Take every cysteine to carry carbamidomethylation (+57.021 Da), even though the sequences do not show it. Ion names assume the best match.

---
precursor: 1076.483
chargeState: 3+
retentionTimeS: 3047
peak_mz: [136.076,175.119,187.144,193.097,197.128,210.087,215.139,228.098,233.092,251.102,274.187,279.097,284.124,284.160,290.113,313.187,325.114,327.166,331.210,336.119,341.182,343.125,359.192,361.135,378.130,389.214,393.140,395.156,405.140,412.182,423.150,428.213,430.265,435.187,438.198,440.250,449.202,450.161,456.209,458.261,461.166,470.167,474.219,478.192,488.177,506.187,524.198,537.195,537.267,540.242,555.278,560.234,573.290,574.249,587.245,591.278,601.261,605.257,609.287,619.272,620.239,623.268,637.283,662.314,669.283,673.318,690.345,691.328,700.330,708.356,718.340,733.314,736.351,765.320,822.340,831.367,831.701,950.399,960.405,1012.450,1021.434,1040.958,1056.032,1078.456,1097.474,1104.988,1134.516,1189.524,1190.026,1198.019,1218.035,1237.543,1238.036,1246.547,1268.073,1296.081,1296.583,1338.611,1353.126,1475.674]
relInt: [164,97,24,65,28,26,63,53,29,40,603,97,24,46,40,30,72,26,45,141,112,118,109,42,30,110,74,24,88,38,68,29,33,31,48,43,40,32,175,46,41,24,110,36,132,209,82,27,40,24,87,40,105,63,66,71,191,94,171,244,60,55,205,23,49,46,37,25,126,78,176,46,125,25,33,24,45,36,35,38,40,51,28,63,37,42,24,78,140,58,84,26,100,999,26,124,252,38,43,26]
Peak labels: 1134.516 is y9, 1012.450 is y16++, 1040.958 is y17++ +G, 1104.988 is y18++ +Q, 1198.019 is y20++ +GE, 1246.547 is y21++ +P, 1296.081 is y22++ +V, 279.097 is b2 +YD, 336.119 is b3 +G, 423.150 is b4 +S, 524.198 is b5 +T, 637.283 is b6 +I, 736.351 is b7 +V, 1189.524 is y20-NH3++, 1237.543 is y21-H2O++, 1238.036 is y21-NH3++, 405.140 is b4-H2O, 506.187 is b5-H2O, 619.272 is b6-H2O, 718.340 is b7-H2O, 251.102 is a2, 395.156 is a4, 609.287 is a6, 708.356 is a7, 284.124 is int(PGE), 359.192 is int(GSTI), 361.135 is int(DGST), 389.214 is int(FIQ), 412.182 is int(PGEQ), 540.242 is int(PGEQGA), 136.076 is imm Y, 1190.026 is y20-NH3++ isotope, 1296.583 is y22++ isotope
Assignment: YDGSTIVPGEQGAEYQ[Deamidated]HFIQQCTDDVRL (0.75); else anything else (0.25)
Measured neutral mass: 3226.427 Da

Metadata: organism=Homo sapiens. Conditions of this sample: clinical group: histologically normal; time: adult; material: CD4+ T cells; extract: SDS-PAGE gel protein fractionation; method: gel fractionation, LTQ Orbitrap Velos; fraction: 07. Fragmentation method: HCD.